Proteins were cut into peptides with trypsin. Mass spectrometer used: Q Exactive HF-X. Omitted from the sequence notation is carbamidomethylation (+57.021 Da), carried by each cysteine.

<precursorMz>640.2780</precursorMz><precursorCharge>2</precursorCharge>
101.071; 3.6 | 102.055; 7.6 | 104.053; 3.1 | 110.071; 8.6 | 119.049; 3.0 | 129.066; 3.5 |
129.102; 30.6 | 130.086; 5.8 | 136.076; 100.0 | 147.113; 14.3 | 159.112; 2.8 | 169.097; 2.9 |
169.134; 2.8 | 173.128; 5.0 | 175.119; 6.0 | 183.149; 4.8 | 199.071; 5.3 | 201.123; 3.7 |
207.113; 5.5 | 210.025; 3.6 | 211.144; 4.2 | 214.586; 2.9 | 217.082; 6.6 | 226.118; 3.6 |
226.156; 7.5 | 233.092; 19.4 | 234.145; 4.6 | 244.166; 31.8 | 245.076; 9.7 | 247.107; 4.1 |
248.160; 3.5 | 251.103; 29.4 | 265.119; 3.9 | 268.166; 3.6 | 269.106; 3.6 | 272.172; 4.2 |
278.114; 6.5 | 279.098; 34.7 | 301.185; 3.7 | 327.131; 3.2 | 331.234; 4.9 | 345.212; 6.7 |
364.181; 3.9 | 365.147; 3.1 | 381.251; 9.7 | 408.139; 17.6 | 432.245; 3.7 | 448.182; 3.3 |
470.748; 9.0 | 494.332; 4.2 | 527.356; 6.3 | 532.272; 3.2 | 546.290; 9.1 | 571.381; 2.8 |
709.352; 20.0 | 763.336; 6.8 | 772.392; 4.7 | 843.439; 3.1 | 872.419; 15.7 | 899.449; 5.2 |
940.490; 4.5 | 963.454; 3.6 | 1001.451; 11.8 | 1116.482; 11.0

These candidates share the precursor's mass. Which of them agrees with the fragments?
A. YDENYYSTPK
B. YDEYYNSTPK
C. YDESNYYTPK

Answer: B
Series b and y, matched ions: 9 for A, 11 for B and 8 for C.

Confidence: 99%
What each peak is: y1 = 147.113, y2 = 244.166, y3 = 345.212, y4 = 432.245, y5 = 546.290, y6 = 709.352, y7 = 872.419, y8 = 1001.451, y9 = 1116.482, b2 = 279.098, b3 = 408.139, y1-H2O = 129.102, y1-NH3 = 130.086, y2-H2O = 226.156, a2 = 251.103, internal-DE-CO = 217.082, internal-DE = 245.076, internal-YN = 278.114, internal-YY = 327.131, internal-YNS = 365.147, imm(E) = 102.055, imm(Y) = 136.076